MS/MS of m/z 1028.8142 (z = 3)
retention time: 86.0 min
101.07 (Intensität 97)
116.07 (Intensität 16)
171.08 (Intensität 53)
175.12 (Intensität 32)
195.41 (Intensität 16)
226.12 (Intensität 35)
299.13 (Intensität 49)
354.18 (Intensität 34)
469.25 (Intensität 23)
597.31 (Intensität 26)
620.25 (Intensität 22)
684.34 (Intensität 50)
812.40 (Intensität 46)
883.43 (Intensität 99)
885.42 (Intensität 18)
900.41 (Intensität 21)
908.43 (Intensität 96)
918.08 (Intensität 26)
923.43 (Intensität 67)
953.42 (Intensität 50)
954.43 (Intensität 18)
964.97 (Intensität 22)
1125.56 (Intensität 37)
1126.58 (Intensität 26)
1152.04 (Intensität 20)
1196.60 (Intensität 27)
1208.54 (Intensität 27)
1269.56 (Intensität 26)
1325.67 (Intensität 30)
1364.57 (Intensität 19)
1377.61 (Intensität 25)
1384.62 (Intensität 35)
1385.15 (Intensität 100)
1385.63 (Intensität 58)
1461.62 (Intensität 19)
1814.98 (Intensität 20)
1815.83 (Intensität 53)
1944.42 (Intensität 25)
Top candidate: STQPQQNNEELPTYEEAK[GG]AQSQFFR - confident
Mods: a diglycine remnant of ubiquitin on K18
Error: -0.4 ppm
Matched intensity: 61%
Backbone bonds with an ion: 12 of 24
Protein: Angiomotin-like protein 1 (AMOTL1, Q8IY63)
Protein positions: 178-202
Observed mass: 3083.421 Da
Residues the ladder does not order: S1-Q3, P4-E10, P12-E15
Fragment matches:
883.43: y7
101.07: imm Q
908.43: y14++
171.08: b2-H2O
1815.83: y14
684.34: y5
299.13: b3-H2O
812.40: y6
1125.56: y8
1384.62: y22++
226.12: int. QP
354.18: int. QPQ
175.12: y1
1325.67: y10
1196.60: y9
597.31: y4
1269.56: b11
469.25: y3
964.97: y15++
620.25: int. PTYEE

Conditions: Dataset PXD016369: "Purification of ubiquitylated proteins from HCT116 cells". The sample under study is from Homo sapiens. Sample conditions: strain: HCT116; material: cells; health: colon carcinoma; treatment: untreated; dose: 0 M; time: 0 min; extract: di-Gly peptide enrichment of TUBE-captured ubiquitylated proteins. Protein cleavage by trypsin. The measurements were made on Q Exactive.